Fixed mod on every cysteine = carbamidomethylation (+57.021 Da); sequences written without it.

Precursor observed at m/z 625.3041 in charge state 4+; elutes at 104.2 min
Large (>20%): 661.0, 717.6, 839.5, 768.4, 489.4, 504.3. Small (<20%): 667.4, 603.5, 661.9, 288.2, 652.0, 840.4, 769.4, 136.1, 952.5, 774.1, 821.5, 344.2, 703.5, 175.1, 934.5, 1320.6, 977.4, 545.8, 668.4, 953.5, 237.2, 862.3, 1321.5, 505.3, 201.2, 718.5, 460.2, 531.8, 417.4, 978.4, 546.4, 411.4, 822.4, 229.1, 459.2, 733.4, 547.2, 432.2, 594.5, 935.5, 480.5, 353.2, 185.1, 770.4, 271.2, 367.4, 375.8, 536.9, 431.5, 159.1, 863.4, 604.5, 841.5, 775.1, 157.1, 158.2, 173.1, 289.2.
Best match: AGGHHSWEDLDDLLLATYSELR (prob. 99%)
Modified residues: none | Molecular formula: C110H164N30O37 | Theoretical neutral mass: 2497.1874 Da | Share of listed intensity explained: 79% | Bond coverage: 16 of 21 | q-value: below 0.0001 | Source protein: Fatty acid synthase (MSMEI_4637, I7GCU8) | Taxon: Mycolicibacterium smegmatis | Order not shown by the fragments: A1-H5, S6-W7
Fragment assignments: 661.0 is b12(2+); 717.6 is b13(2+); 839.5 is y7; 768.4 is y6; 489.4 is b9(2+); 504.3 is y4; 667.4 is y5; 603.5 is b11(2+); 288.2 is y2; 652.0 is b12-H2O(2+); 840.4 is y7 13C; 769.4 is y6 13C; 136.1 is immonium Y; 952.5 is y8; 774.1 is b14(2+); 821.5 is y7-H2O or b15-H2O(2+); 175.1 is y1; 934.5 is y8-H2O; 1320.6 is b12; 977.4 is b9; 545.8 is b10(2+); 668.4 is y5 13C; 953.5 is y8 13C; 862.3 is b8; 1321.5 is b12 13C; 505.3 is y4 13C; 460.2 is b5; 417.4 is y3; 978.4 is b9 13C; 733.4 is b7; 271.2 is y2-NH3; 367.4 is b7(2+); 159.1 is immonium W; 863.4 is b8 13C; 157.1 is y1-H2O

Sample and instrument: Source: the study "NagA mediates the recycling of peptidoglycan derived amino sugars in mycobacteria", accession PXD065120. The sample originates from Mycolicibacterium smegmatis. The sample: material: whole cells; medium: Middlebrook 7H9; time: mid-exponential phase (OD600 0.8); genotype: wild type. The enzyme used for digestion was trypsin. What were the spectra measured on? Orbitrap Fusion. The fragment scans are low resolution (about ±0.5 m/z).